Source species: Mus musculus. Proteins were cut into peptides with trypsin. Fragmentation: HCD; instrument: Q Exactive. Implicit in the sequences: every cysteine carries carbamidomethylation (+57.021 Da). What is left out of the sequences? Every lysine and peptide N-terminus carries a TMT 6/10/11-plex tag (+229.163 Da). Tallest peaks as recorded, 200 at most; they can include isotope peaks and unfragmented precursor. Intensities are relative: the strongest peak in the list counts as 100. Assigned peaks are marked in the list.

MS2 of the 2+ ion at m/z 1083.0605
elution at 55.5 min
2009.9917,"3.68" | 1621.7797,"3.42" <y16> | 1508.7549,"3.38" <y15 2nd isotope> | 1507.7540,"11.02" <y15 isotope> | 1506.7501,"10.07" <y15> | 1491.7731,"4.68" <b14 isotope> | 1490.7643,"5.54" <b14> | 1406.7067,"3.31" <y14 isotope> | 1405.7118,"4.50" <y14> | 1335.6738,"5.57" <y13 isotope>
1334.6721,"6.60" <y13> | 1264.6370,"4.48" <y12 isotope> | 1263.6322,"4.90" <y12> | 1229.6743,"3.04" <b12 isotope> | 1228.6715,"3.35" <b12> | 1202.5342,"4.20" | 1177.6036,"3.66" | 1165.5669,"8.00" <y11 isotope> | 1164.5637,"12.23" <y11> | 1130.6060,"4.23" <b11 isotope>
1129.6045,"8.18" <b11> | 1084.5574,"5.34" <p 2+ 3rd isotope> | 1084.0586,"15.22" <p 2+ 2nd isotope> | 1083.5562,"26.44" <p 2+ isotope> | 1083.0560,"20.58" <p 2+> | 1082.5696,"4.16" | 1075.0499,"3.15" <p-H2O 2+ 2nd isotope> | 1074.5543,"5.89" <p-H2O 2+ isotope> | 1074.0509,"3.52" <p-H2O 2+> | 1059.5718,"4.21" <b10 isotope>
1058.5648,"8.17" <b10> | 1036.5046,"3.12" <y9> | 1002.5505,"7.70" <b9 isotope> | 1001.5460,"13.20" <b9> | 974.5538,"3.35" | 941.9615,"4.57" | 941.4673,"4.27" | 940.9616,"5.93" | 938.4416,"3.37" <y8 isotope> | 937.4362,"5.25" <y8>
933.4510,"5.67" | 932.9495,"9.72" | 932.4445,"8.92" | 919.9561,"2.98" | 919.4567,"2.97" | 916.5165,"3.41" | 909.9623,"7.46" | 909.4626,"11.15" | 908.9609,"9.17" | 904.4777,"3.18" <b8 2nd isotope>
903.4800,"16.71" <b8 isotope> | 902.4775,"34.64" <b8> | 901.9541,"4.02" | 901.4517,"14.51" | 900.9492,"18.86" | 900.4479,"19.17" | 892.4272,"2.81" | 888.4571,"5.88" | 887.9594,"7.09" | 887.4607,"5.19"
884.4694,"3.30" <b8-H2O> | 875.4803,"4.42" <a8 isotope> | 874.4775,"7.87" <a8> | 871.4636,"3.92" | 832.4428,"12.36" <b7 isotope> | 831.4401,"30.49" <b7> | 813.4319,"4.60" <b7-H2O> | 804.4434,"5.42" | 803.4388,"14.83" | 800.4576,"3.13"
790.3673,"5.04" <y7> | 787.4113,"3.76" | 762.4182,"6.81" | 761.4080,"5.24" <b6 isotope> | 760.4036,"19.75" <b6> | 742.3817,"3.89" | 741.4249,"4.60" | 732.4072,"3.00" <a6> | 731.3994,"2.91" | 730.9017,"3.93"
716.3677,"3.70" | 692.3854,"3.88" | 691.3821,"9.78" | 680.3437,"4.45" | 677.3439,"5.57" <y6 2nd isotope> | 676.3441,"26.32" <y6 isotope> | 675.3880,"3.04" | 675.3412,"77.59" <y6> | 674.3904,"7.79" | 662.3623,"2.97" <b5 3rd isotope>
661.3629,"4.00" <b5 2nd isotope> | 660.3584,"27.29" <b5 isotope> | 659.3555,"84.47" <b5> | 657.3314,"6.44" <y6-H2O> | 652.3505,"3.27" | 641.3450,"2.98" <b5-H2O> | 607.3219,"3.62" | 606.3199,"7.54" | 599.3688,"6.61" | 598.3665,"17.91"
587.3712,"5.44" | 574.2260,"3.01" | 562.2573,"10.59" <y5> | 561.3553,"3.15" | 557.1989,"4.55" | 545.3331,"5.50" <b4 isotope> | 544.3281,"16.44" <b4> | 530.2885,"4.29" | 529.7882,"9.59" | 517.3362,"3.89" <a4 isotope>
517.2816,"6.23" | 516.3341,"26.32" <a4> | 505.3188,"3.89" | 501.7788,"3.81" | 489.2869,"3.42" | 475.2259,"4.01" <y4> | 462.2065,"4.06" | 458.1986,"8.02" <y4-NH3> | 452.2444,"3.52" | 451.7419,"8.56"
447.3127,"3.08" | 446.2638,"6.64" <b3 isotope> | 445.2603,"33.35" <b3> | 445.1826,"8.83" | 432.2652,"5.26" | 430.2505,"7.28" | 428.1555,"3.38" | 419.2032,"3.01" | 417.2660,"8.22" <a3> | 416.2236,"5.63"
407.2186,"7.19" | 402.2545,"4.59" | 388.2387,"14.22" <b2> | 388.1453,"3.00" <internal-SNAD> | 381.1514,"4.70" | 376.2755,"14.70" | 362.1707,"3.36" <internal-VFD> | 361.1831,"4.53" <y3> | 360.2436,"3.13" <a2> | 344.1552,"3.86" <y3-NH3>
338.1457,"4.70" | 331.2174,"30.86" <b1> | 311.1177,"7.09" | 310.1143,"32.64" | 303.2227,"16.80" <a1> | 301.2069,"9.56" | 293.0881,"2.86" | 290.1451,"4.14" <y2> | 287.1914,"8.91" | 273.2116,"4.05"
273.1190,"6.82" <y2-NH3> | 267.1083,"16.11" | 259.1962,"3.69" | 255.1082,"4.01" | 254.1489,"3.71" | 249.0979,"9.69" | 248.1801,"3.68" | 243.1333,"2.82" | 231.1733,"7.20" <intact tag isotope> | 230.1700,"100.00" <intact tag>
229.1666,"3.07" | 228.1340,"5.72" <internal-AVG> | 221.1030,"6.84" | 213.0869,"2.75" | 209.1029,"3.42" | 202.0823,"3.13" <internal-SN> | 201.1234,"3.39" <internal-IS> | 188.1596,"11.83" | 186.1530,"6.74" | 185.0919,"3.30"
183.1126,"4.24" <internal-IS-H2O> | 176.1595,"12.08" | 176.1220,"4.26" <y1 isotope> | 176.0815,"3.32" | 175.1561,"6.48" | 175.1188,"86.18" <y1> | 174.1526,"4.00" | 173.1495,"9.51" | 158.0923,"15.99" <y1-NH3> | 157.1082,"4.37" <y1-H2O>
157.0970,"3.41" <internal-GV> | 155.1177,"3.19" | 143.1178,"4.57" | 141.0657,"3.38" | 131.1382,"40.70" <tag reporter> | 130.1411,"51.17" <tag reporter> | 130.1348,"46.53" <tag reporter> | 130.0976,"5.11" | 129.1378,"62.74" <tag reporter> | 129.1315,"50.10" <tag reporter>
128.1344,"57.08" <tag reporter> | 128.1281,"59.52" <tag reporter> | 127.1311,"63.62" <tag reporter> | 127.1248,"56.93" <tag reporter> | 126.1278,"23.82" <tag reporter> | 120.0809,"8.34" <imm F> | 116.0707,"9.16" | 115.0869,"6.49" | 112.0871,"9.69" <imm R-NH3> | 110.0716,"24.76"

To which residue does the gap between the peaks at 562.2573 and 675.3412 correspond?
The two peaks differ by 113.0839; this matches leucine or isoleucine (L/I), residue mass 113.0841.

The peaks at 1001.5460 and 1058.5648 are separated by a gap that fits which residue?
The interval measures 57.0188 and matches glycine (G), residue mass 57.0215.

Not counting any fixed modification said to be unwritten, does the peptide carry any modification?
Negative.

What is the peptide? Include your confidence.
TGGVDTAAVGAVFDISNADR, 0.90